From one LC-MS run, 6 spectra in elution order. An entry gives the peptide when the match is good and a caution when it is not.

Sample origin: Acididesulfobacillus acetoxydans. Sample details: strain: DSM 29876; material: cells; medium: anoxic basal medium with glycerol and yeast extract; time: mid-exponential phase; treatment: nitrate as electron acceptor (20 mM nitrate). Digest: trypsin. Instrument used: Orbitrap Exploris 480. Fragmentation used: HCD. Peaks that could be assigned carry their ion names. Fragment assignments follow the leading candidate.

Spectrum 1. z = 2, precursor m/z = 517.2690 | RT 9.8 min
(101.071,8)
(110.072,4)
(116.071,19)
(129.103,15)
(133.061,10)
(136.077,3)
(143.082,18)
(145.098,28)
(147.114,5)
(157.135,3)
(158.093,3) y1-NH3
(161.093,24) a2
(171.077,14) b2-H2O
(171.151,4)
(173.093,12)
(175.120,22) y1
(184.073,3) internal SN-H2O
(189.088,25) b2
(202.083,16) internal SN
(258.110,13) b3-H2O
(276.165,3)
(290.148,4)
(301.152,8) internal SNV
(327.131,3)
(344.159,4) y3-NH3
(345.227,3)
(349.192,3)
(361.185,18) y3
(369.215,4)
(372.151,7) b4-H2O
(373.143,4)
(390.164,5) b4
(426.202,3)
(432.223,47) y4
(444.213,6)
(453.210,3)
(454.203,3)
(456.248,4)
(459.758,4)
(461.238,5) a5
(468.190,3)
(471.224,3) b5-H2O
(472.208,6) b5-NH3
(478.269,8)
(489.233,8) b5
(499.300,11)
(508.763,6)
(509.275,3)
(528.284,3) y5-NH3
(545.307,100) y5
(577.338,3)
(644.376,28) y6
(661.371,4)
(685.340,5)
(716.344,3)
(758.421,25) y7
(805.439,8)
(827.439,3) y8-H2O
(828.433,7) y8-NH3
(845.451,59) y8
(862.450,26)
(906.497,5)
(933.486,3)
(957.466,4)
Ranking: {"STSNVLAGER": 0.99}
Further peaks fit a co-eluting peptide: TAGGSAQLMAK (2+, m/z 517.77): y1 at 147.114 | b2 at 173.093 | y3 at 349.192 | y6 at 661.371 | y9 at 862.450 | y10 at 933.486

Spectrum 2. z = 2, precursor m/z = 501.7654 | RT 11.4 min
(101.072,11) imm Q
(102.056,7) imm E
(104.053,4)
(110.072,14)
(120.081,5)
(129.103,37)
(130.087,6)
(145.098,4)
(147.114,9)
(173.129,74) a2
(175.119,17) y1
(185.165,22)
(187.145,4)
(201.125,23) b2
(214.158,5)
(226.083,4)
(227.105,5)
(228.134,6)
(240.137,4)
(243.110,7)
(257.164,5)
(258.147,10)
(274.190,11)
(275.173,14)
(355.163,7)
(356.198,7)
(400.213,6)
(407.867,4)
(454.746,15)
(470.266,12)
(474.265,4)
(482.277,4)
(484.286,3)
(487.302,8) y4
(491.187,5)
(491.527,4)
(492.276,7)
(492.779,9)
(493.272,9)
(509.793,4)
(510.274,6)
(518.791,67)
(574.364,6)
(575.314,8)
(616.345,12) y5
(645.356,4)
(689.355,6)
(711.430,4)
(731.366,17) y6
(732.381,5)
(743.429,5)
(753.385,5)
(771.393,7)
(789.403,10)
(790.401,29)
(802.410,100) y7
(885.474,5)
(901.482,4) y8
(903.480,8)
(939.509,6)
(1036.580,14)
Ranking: {"TVADEALQR": 0.99}

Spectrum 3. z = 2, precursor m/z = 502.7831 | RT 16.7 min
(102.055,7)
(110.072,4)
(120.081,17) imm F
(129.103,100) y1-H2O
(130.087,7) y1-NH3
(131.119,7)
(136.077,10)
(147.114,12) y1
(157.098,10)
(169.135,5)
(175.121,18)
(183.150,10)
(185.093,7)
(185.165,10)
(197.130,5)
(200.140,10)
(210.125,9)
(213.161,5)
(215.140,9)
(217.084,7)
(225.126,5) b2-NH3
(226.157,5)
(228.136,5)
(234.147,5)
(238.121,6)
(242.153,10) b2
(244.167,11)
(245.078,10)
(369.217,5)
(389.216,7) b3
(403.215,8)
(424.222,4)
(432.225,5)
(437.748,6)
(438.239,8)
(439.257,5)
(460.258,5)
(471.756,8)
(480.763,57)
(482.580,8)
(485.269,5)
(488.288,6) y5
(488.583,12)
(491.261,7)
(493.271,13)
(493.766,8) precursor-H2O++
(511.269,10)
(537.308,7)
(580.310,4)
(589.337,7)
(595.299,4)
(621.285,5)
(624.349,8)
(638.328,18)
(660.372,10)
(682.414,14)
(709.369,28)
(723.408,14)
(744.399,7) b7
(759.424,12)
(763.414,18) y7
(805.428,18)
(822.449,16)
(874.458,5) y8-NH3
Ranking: {"IQFQVGANK": 0.90}

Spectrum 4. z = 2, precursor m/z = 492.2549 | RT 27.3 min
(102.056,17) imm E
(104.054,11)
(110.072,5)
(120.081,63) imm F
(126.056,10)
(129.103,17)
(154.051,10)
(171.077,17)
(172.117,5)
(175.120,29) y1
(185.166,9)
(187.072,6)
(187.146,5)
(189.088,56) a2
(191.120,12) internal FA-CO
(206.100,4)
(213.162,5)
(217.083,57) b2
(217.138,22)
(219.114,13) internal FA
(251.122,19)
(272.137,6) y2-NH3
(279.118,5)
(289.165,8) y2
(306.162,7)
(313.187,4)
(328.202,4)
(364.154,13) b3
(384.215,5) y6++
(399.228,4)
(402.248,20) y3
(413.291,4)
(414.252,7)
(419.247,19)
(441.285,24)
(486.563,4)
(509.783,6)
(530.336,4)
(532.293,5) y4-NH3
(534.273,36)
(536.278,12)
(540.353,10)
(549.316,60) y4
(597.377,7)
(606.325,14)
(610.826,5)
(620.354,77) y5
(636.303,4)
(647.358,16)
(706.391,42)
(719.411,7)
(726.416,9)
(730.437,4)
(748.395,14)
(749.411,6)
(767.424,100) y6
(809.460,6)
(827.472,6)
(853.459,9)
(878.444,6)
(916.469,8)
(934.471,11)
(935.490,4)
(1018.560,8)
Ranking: {"SEFAFLNR": 0.99}
Further peaks fit a co-eluting peptide: KAGAIVGETLDLMR (3+, m/z 491.94): y2 at 306.162 | b4 at 328.202 | y3 at 419.247 | b5 at 441.285 | y4 at 534.273 | b6 at 540.353 | b7 at 597.377 | y5 at 647.358 | b8 at 726.416 | b9 at 827.472 | y8 at 934.471

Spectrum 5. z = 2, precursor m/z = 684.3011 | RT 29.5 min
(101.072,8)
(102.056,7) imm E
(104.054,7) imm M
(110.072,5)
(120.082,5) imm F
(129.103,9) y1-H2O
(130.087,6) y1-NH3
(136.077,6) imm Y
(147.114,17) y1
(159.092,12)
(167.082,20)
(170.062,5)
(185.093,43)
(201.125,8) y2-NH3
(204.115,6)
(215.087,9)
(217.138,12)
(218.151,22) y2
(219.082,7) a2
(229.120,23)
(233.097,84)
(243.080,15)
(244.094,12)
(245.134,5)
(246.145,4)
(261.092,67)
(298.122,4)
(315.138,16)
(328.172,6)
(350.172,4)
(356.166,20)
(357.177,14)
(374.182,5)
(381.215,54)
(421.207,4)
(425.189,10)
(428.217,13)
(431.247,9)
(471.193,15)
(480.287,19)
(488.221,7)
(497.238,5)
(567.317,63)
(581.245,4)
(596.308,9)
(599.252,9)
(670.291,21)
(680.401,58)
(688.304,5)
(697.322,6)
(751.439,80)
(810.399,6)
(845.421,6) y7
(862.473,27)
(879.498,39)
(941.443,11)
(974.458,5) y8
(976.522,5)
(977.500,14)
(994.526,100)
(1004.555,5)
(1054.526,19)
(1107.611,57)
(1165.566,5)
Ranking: {"DMFEYYEATAK": 0.90}
Further peaks fit a co-eluting peptide: EMLDQALSVYAK (2+, m/z 684.35): b2 at 261.092 | y3 at 381.215 | y5 at 567.317 | y6 at 680.401 | y7 at 751.439 | y8 at 879.498 | y9 at 994.526 | y10 at 1107.611

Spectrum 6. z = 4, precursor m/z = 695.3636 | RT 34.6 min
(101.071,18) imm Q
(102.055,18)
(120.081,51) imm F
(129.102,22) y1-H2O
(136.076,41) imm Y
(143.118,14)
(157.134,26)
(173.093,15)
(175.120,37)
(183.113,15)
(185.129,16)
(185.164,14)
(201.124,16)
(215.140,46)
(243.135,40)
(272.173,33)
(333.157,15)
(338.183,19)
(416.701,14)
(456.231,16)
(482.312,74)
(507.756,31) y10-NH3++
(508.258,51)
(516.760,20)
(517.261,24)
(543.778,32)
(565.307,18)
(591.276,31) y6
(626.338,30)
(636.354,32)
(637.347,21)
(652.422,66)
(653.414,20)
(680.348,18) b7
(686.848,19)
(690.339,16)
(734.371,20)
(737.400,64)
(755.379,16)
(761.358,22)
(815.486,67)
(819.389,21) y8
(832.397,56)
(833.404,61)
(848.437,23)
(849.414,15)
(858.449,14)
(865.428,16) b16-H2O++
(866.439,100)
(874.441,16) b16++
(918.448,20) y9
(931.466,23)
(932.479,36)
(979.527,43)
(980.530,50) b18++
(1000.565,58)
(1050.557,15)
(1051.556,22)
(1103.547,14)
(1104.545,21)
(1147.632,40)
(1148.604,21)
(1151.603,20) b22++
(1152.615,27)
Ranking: {"AHVLGAMYQSGLRDFTLVDLGGQDSK": 0.60, "another sequence or form": 0.40}
Further peaks fit a co-eluting peptide: AGNKGFDAAVTAIETANLYR (3+, m/z 694.70): y1 at 175.120 | y2 at 338.183 | y5 at 636.354 | y6 at 737.400 | b8 at 761.358 | b9 at 832.397 | y7 at 866.439 | b10 at 931.466 | y8 at 979.527 | y9 at 1050.557 | b12 at 1103.547